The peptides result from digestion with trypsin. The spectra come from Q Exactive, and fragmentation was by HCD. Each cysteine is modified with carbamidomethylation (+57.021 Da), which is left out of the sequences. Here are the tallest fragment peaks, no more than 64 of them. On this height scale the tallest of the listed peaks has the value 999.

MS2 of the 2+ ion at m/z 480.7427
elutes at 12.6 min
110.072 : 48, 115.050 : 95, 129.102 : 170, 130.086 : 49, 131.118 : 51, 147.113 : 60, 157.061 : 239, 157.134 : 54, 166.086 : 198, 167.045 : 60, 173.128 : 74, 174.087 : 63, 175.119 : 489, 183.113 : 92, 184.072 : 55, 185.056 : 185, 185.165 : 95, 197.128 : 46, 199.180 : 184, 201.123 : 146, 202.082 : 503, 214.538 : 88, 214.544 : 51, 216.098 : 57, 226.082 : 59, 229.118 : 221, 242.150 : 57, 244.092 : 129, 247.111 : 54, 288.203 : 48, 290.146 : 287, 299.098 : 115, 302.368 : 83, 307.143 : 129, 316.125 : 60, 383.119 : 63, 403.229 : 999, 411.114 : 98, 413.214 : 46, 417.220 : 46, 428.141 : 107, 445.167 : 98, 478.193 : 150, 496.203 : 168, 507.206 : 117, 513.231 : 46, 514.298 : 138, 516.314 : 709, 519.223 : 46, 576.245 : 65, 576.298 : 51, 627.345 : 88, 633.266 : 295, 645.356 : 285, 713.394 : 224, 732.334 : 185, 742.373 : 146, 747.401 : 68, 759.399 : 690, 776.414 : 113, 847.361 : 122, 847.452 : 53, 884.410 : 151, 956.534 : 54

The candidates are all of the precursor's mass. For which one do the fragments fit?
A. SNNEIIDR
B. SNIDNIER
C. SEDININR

A. For the b and y ions, the match counts are 9 for A, 3 for B and 1 for C.

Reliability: secure, 99%
Peak assignments: {"y1": 175.119, "y2": 290.146, "y3": 403.229, "y4": 516.314, "y5": 645.356, "y6": 759.399, "b2": 202.082, "b3": 316.125, "b4": 445.167, "y5-H2O": 627.345, "y6-NH3": 742.373, "b2-H2O": 184.072, "b2-NH3": 185.056, "b3-NH3": 299.098, "b4-NH3": 428.141, "a2": 174.087, "internal ID-CO": 201.123, "internal NE-CO": 216.098, "internal NE-H2O": 226.082, "internal ID": 229.118, "internal NE": 244.092}